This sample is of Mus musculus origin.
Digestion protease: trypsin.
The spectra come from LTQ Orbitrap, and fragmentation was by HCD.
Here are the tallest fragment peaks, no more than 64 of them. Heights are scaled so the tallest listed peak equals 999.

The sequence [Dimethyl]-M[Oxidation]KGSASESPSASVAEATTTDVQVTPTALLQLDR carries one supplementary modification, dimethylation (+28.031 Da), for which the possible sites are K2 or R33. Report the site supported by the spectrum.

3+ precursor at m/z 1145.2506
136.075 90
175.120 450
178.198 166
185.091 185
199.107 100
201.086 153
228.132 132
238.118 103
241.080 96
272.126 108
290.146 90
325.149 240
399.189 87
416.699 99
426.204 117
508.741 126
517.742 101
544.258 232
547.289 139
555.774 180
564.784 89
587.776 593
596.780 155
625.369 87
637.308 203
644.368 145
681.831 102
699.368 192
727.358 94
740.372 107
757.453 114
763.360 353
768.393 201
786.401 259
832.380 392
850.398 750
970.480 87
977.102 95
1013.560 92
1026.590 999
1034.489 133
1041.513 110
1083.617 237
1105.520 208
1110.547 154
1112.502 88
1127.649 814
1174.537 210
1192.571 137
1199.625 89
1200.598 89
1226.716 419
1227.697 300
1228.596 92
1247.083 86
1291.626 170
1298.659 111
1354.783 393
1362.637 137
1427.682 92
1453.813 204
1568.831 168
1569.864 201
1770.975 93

The ions b8 at 850.398, y9 at 1026.590 and y10 at 1127.649 fit K2 and not R33. The residue carrying it is K2: [Dimethyl]-M[Oxidation]K[Dimethyl]GSASESPSASVAEATTTDVQVTPTALLQLDR.

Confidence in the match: fairly high
Marked peaks: 1026.590 [y9], 1127.649 [y10], 850.398 [b8], 587.776 [b12-H2O 2+], 175.120 [y1], 1226.716 [y11], 1354.783 [y12], 832.380 [b17 2+], 763.360 [b7], 786.401 [b8-CH4SO], 544.258 [b11-H2O 2+], 1174.537 [b12-H2O], 1105.520 [b11], 1453.813 [y13], 637.308 [b13-H2O 2+], 699.368 [b7-CH4SO], 185.091 [int(SP)], 1291.626 [b13], 596.780 [b12 2+], 201.086 [int(AE)], 644.368 [y5], 547.289 [b5], 1192.571 [b12], 1362.637 [b14], 1034.489 [b10], 228.132 [int(VQ)], 508.741 [b10-H2O 2+], 757.453 [y6], 1298.659 [b14-CH4SO], 272.126 [int(SPS)], 681.831 [b14 2+], 517.742 [b10 2+], 199.107 [int(TP)], 416.699 [b8-H2O 2+], 1770.975 [y16], 290.146 [y2], 970.480 [b10-CH4SO]